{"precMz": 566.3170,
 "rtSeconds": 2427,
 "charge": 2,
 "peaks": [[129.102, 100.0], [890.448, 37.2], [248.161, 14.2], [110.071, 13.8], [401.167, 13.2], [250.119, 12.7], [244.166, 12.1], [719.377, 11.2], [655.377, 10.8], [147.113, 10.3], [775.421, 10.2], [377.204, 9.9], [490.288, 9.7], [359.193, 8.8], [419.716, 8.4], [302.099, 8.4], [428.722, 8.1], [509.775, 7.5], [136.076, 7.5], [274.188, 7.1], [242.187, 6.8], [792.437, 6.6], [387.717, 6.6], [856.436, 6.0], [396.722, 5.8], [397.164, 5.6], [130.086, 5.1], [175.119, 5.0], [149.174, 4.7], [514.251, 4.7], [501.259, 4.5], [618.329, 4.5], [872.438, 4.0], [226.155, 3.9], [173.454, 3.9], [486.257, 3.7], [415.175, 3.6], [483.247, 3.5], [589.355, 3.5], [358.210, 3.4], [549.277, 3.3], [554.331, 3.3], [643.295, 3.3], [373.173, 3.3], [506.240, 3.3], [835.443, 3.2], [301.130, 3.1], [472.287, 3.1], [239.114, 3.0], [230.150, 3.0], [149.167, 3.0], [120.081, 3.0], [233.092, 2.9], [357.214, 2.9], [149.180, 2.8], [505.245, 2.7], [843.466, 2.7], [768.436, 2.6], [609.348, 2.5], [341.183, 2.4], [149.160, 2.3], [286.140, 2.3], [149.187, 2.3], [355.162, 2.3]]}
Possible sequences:
  LKN[Deamidated]GEVIETK (very strong, 99%)
Modifications: deamidation on N3 | Molecular formula: C49H86N12O18 | Error: +1.0 ppm | Explained intensity: 54% | Protein: FAD dependent oxidoreductase (glpO, D5RC44) | Protein's organism: Fusobacterium nucleatum | Precursor neutral mass: 1130.619 Da | Residues whose order the peaks leave open: G4-E5
Peak labels: 129.102 is y(1)-H2O; 130.086 is y(1)-NH3; 147.113 is y(1); 230.150 is y(2)-H2O; 242.187 is b(2); 248.161 is y(2); 286.140 is internal-GEV; 302.099 is internal-N[Deamidated]GE; 357.214 is b(3); 359.193 is y(3)-H2O; 377.204 is y(3); 401.167 is internal-N[Deamidated]GEV; 490.288 is y(4); 501.259 is y(9)-NH3^2; 509.775 is y(9)^2; 589.355 is y(5); 775.421 is y(7); 872.438 is y(8)-H2O; 890.448 is y(8)

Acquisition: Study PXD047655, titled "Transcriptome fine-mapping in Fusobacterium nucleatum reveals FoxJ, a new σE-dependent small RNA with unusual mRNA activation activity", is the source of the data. The biological source of the sample is Fusobacterium nucleatum subsp. nucleatum ATCC 23726. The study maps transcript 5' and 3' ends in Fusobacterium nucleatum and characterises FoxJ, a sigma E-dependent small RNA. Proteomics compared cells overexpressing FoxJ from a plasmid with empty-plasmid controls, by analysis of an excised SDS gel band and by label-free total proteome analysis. Sample details: strain: ATCC 23726; material: cells; genome: NZ_CP028109.1. Peptides were produced with trypsin as the protease. How were the spectra acquired? On Orbitrap Fusion, using HCD.